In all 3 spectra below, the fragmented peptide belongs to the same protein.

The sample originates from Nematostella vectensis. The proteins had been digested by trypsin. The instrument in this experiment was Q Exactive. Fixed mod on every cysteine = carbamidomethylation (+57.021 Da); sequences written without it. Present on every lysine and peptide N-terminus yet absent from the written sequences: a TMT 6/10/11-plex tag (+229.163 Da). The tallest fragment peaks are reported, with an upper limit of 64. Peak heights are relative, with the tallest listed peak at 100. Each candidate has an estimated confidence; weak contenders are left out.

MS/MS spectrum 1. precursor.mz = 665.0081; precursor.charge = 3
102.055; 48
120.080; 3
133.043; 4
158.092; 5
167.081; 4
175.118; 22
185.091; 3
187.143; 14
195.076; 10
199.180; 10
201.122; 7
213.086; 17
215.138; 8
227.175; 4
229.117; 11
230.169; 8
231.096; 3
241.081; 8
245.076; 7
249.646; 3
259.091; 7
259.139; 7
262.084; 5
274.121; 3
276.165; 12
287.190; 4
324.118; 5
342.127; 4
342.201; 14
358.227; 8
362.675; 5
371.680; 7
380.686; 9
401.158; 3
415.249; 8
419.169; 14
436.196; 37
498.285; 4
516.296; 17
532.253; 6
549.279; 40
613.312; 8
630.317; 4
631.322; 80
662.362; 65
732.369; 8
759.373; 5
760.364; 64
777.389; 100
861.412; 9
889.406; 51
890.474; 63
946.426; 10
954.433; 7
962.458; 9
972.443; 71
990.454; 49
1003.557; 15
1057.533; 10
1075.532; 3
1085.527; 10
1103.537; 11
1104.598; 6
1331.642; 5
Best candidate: GAGTDEETLIDILCTR, confident
Assigned peaks: y1 = 175.118 | y2 = 276.165 | y3 = 436.196 | y4 = 549.279 | y5 = 662.362 | y6 = 777.389 | y7 = 890.474 | y8 = 1003.557 | y9 = 1104.598 | b1 = 287.190 | b2 = 358.227 | b3 = 415.249 | b4 = 516.296 | b5 = 631.322 | b6 = 760.364 | b7 = 889.406 | b8 = 990.454 | b9 = 1103.537 | b11 = 1331.642 | y1-NH3 = 158.092 | y2-NH3 = 259.139 | y3-NH3 = 419.169 | y4-NH3 = 532.253 | y6-H2O = 759.373 | y6-NH3++ = 380.686 | b4-H2O = 498.285 | b5-H2O = 613.312 | b8-H2O = 972.443 | b9-H2O = 1085.527 | a6 = 732.369 | a7 = 861.412 | a8 = 962.458 | internal TL-CO = 187.143 | internal LI-CO = 199.180 | internal ID-CO = 201.122 | internal ET-H2O = 213.086 | internal TL = 215.138 | internal LI = 227.175 | internal ID = 229.117 | internal ET = 231.096 | internal EE-H2O = 241.081 | internal DE = 245.076 | internal EE = 259.091 | internal CT = 262.084 | internal LC = 274.121 | internal LID = 342.201 | imm E = 102.055 | imm C(cam) = 133.043 | tag ion = 230.169

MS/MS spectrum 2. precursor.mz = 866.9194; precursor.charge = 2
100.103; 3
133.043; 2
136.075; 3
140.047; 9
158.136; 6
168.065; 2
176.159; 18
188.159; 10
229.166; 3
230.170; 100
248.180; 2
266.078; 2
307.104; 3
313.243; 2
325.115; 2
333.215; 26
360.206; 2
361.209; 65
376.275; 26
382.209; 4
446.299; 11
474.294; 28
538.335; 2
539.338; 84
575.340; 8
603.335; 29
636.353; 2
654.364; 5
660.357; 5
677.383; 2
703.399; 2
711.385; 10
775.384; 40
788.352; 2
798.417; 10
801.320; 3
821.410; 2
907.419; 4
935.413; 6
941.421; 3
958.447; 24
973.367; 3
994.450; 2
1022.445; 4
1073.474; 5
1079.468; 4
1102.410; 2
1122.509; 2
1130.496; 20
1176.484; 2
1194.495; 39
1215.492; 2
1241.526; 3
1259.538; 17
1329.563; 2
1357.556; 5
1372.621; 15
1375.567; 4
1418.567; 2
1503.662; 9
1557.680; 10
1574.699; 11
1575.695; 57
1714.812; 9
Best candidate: MIEGDCSGDYK, confident
Assigned peaks: y1 = 376.275 | y2 = 539.338 | y3 = 654.364 | y4 = 711.385 | y5 = 798.417 | y6 = 958.447 | y7 = 1073.474 | y8 = 1130.496 | y9 = 1259.538 | y10 = 1372.621 | b1 = 361.209 | b2 = 474.294 | b3 = 603.335 | b4 = 660.357 | b5 = 775.384 | b6 = 935.413 | b7 = 1022.445 | b8 = 1079.468 | b9 = 1194.495 | b10 = 1357.556 | y3-H2O = 636.353 | y6-NH3 = 941.421 | y9-H2O = 1241.526 | b9-H2O = 1176.484 | a1 = 333.215 | a2 = 446.299 | a3 = 575.340 | a6 = 907.419 | a7 = 994.450 | a10 = 1329.563 | imm C(cam) = 133.043 | imm Y = 136.075 | tag ion = 230.170

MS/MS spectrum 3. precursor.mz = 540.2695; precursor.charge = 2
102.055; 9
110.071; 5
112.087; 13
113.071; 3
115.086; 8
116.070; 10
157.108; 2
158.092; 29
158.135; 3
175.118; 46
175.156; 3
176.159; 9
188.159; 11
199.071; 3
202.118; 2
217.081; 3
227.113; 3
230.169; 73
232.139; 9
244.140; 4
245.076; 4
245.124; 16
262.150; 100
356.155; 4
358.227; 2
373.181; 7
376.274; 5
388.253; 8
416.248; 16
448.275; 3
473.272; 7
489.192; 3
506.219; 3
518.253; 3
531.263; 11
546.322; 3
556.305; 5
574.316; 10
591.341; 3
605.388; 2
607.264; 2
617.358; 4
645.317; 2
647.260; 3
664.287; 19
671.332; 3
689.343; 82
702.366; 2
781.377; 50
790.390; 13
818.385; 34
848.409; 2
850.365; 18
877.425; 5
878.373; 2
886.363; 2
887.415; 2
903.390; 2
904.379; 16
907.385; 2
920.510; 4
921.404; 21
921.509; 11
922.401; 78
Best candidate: WGTDESR, confident
Assigned peaks: y1 = 175.118 | y2 = 262.150 | y4 = 506.219 | y5 = 607.264 | y6 = 664.287 | b1 = 416.248 | b2 = 473.272 | b3 = 574.316 | b4 = 689.343 | b5 = 818.385 | y1-H2O = 157.108 | y1-NH3 = 158.092 | y2-H2O = 244.140 | y2-NH3 = 245.124 | y3-H2O = 373.181 | y4-NH3 = 489.192 | y6-NH3 = 647.260 | b3-H2O = 556.305 | b4-H2O = 671.332 | a1 = 388.253 | a3 = 546.322 | a5 = 790.390 | p-H2O++ = 531.263 | internal TD-H2O = 199.071 | internal TD = 217.081 | internal DE = 245.076 | imm E = 102.055 | imm R-NH3 = 112.087 | tag ion = 230.169

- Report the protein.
  Annexin (NEMVEDRAFT_v1g195888, A7T6G0).

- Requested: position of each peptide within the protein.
  GAGTDEETLIDILCTR (75-90), WGTDESR (160-166), MIEGDCSGDYK (272-282).

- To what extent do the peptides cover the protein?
  Coverage = 34/292 residues = 12%.